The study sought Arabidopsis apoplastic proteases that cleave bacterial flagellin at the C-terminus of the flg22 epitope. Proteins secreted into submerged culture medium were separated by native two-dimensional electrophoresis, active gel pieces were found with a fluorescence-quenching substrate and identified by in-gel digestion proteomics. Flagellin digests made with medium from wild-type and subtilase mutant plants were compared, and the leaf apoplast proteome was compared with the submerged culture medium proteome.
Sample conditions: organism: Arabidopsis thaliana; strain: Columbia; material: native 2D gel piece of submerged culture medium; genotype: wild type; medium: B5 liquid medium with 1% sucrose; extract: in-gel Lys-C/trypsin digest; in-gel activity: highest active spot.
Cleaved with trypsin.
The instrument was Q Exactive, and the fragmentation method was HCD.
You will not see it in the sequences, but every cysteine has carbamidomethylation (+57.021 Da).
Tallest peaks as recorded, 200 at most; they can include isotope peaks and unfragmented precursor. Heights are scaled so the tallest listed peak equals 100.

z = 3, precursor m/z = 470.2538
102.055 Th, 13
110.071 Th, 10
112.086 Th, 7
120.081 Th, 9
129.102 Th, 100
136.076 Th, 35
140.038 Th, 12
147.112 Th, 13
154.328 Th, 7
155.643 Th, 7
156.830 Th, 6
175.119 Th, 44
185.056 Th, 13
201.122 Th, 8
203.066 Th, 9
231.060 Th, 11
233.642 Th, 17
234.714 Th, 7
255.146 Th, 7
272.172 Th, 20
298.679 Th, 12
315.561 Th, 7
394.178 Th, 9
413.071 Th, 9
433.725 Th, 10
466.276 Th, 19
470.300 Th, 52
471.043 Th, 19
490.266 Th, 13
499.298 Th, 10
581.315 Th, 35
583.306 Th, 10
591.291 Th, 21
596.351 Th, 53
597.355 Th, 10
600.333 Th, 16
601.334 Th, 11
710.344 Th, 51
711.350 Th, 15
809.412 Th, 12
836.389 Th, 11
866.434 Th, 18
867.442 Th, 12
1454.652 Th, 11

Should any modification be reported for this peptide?
None.

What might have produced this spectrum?
- KVSDLGVEDYKR (near certain)

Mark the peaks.
- y1, 175.119
- y3, 466.276
- y3 2+, 233.642
- y5, 710.344
- y6, 809.412
- y7, 866.434
- y7 2+, 433.725
- y8 2+, 490.266
- y10 2+, 591.291
- b6, 600.333
- b6-NH3, 583.306
- internal SD-H2O, 185.056
- internal SD, 203.066
- immonium E, 102.055
- immonium R-NH3, 112.086
- immonium Y, 136.076
- b6 M+1, 601.334
- y5 M+1, 711.350
- y7 M+1, 867.442

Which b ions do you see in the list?
b6.

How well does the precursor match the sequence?
The m/z calculates to 470.2525, so the error is +2.7 ppm.